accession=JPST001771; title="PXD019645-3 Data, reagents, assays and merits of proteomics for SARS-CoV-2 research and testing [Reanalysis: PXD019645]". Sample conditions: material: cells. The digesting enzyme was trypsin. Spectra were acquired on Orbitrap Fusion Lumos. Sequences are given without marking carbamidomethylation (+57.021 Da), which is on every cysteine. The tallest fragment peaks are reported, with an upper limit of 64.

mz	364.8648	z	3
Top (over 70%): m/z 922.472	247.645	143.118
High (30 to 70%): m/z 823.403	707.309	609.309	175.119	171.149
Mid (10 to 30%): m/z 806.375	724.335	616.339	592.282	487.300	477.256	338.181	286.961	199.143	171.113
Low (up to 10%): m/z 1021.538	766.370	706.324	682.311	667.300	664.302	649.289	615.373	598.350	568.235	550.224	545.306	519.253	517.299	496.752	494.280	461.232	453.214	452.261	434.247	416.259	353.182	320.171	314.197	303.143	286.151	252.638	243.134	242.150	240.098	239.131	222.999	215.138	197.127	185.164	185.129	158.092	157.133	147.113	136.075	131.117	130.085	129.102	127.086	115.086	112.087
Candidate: AVVVDDYRR
ID confidence: 99%
Formula: C47H77N15O15
Precursor error: +0.2 ppm
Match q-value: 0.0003
Neutral mass: 1091.573 Da
Labelled peaks: {"y1+": 175.119, "y3+": 494.280, "y3++": 247.645, "y4+": 609.309, "y5+": 724.335, "y6+": 823.403, "y7+": 922.472, "y8+": 1021.538, "b2+": 171.113, "y1-NH3+": 158.092, "y3-NH3+": 477.256, "y3-NH3++": 239.131, "y4-NH3+": 592.282, "y5-H2O+": 706.324, "y5-NH3+": 707.309, "y6-NH3+": 806.375, "a2+": 143.118, "int VV-CO": 171.149, "int VV": 199.143, "int YR": 320.171, "int DDYR": 550.224, "imm. R-NH3": 112.087, "imm. Y": 136.075}